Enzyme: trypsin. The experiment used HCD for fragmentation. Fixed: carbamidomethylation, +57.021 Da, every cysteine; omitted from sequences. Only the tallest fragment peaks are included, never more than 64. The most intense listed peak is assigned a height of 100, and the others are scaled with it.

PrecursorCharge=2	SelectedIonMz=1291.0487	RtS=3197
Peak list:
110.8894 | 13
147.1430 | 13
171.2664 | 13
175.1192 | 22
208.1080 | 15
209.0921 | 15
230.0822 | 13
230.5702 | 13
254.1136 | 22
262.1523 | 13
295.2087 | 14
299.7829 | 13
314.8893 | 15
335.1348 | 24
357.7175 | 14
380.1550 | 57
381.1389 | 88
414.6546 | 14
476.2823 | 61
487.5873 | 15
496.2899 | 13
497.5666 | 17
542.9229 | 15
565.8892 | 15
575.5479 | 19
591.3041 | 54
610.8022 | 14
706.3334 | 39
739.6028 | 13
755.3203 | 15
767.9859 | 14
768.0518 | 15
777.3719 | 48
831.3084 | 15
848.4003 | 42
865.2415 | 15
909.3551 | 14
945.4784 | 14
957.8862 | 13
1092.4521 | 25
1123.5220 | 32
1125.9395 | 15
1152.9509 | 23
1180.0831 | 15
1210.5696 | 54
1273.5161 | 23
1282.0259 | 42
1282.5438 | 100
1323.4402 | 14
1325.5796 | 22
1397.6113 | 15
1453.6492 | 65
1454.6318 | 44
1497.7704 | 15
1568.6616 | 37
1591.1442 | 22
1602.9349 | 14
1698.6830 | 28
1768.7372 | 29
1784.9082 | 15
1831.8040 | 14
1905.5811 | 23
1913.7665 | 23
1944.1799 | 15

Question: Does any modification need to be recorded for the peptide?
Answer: No modification to report.

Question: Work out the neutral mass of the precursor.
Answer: The calculation (m/z − 1.00728) × 2 returns 2580.083 Da.

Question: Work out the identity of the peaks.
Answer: 175.1192 y(1) | 262.1523 y(2) | 476.2823 y(4) | 591.3041 y(5) | 706.3334 y(6) | 777.3719 y(7) | 848.4003 y(8) | 1123.5220 y(11) | 1210.5696 y(12) | 1325.5796 y(13) | 1453.6492 y(15) | 1568.6616 y(16) | 1768.7372 y(18) | 1092.4521 y(23) 2+ | 208.1080 b(2)-H2O | 209.0921 b(2)-NH3 | 380.1550 b(4)-H2O | 381.1389 b(4)-NH3 | 1282.0259 prec-H2O 2+ | 1282.5438 prec-NH3 2+

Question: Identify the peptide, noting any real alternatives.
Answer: QPGDPSSGSAEDGADSGFAAADDTLSR - near certain, 99%